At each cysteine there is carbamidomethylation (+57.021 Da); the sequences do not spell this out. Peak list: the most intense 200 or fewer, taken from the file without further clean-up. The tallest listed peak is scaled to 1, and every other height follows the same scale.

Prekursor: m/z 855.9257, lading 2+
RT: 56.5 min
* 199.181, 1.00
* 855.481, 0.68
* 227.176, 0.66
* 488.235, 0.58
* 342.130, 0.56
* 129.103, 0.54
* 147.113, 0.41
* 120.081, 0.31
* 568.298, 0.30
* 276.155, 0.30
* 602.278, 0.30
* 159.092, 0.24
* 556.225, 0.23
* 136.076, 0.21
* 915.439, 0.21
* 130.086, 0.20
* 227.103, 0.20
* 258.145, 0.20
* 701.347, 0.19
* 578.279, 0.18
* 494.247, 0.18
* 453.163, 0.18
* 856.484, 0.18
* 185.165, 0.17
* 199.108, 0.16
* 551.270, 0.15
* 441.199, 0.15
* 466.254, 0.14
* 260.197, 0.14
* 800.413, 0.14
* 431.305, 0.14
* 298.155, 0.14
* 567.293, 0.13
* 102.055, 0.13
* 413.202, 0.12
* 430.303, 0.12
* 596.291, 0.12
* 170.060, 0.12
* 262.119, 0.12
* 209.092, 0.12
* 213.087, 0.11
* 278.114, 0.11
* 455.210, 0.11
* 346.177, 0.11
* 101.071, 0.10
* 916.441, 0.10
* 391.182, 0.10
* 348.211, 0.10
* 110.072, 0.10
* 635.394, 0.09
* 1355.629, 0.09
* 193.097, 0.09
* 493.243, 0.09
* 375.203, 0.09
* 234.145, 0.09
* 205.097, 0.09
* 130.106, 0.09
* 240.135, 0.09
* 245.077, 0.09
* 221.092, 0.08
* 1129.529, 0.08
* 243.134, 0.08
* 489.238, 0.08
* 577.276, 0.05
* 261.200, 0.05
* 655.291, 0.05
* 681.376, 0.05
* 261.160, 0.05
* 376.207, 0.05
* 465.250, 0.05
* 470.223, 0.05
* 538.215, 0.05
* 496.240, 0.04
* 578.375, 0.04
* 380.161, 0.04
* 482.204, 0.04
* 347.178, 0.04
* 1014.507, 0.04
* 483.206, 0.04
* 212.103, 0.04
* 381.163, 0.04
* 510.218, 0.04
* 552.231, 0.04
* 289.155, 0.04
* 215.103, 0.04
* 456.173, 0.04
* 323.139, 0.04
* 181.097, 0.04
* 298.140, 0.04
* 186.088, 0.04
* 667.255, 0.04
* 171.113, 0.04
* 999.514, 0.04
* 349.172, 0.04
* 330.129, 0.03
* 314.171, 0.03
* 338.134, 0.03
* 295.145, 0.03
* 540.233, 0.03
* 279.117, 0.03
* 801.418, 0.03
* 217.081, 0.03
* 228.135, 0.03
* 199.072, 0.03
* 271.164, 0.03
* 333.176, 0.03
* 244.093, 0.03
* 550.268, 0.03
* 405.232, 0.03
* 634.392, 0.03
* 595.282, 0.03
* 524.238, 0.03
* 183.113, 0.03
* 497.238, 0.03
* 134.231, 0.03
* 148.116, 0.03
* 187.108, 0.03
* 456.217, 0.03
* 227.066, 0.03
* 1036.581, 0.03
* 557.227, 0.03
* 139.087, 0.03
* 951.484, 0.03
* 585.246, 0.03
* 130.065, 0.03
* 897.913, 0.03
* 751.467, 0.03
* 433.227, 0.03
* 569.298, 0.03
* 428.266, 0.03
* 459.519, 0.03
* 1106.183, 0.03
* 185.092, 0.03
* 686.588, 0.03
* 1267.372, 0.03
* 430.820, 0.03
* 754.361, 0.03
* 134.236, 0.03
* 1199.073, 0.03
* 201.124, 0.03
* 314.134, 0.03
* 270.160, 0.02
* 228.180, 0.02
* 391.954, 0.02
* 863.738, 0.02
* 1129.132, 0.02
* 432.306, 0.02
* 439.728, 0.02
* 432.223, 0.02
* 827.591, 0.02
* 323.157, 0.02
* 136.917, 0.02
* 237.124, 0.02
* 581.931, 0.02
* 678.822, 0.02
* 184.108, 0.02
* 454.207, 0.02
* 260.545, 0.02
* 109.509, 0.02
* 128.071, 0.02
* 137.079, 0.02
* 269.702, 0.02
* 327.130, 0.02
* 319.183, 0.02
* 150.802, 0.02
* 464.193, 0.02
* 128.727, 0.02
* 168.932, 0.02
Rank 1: LLEPEDVDVVNPDEK
Certainty: 99%
Elemental formula: C74H119N17O29
Calculated mass: 1709.8360 Da
Mass error: +0.5 ppm
Share of listed intensity explained: 43%
Bonds covered: 12 of 14
Observed mass: 1709.837 Da
Marked peaks: y1 147.11 | y2 276.16 | y3 391.18 | y4 488.24 | y5 602.28 | y6 701.35 | y7 800.41 | y8 915.44 | y9 1014.51 | y10 1129.53 | y12 1355.63 | b2 227.18 | y1-H2O 129.10 | y1-NH3 130.09 | y2-H2O 258.15 | y4-H2O 470.22 | y5-NH3 585.25 | a2 199.18 | int. VDV 314.17 | int. NPD 327.13 | int. DVD 330.13 | int. PED 342.13 | int. PEDV 441.20 | int. NPDE 456.17 | int. PEDVD 556.23 | int. PEDVDV 655.29 | immonium E 102.06 | y1-H2O+i 130.11 | y1+i 148.12 | b2+i 228.18 | y4+i 489.24 | int. PEDVD+i 557.23 | y7+i 801.42 | y8+i 916.44

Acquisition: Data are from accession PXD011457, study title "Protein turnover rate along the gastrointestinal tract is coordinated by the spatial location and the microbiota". The sample under study is from Mus musculus. The study measures protein turnover and expression of intestinal epithelial cell proteins in mice by in vivo stable isotope labelling over time. Five intestinal segments are compared, and germ-free mice are compared with conventionally raised mice. The protease here was trypsin. Ions fragmented via HCD.